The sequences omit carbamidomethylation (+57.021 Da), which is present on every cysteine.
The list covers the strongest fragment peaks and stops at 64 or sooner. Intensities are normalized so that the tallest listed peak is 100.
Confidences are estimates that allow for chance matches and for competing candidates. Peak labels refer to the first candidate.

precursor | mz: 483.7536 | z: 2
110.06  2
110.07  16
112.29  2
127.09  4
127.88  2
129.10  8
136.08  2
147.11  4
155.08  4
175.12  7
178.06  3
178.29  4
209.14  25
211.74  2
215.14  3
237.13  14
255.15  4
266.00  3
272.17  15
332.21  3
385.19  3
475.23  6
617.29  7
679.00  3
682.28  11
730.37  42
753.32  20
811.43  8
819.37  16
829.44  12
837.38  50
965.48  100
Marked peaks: 175.12 = y1 +R; 272.17 = y2 +P; 617.29 = y5 +SEE; 730.37 = y6 +L; 829.44 = y7 +V; 237.13 = b2 +HV; 255.15 = y2-NH3; 811.43 = y7-H2O; 332.21 = b3-H2O; 209.14 = a2; 110.07 = immonium H
Shortlist:
1) HVLSEEPR (confidence 98%)
Modified residues: none
Chemical formula: C41H67N13O14
Precursor mass error: -0.4 ppm
Cleavages seen: 5 of 7
From protein: Cysteine--tRNA ligase, cytoplasmic (CysRS, Q7KN90)

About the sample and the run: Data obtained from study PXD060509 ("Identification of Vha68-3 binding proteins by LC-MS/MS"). Taxon: Drosophila melanogaster. Conditions of this sample: strain: S2 cell line; material: cells; extract: anti-HA immunoprecipitate, in-gel digest. Proteins were subjected to digestion with trypsin. Instrument of acquisition: Orbitrap Fusion Lumos. Fragments with a clear isotope pattern were recalculated as singly charged ions.